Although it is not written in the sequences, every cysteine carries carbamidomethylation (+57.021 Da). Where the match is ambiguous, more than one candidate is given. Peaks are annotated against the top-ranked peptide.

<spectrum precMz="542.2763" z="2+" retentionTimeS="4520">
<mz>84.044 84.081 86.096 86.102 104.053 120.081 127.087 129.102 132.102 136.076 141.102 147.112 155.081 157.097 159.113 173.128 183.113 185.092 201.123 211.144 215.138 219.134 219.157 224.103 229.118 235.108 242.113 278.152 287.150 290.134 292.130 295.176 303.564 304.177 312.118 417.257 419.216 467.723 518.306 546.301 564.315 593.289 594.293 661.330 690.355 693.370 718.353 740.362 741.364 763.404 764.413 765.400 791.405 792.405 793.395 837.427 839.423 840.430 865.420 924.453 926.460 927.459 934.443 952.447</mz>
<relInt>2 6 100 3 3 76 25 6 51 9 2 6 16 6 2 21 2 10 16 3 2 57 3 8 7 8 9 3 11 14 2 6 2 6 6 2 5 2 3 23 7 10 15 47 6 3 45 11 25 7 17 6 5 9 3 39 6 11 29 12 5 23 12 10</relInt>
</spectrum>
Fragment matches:
86.10: imm. L/I
120.08: imm. F
219.13: y_2
132.10: y_1
661.33: b_5
718.35: b_6
837.43: a_7
865.42: b_7
546.30: b_4
201.12: y_2-H2O
934.44: b_8-H2O
924.45: a_8
287.15: b_2-NH3
952.45: b_8
235.11: internal-FS
690.36: a_6
304.18: b_2
518.31: a_4
417.26: b_3
84.04: imm. E-H2O
467.72: b_8-H2O²⁺
292.13: internal-GFS
Match: FRIEDGFSL
Confidence: secure
Modified residues: none; Backbone bonds with an ion: 7 of 8; Protein match: Antithrombin-III (SERPINC1, P01008); Residues: 355-363

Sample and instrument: Origin (species): Homo sapiens. Recorded for this sample: material: aortic valve leaflet; extract: 4 M guanidine hydrochloride extract (core matrisome), deglycosylated. The protein sample was treated with trypsin for digestion. Spectra were recorded on Q Exactive HF using HCD fragmentation.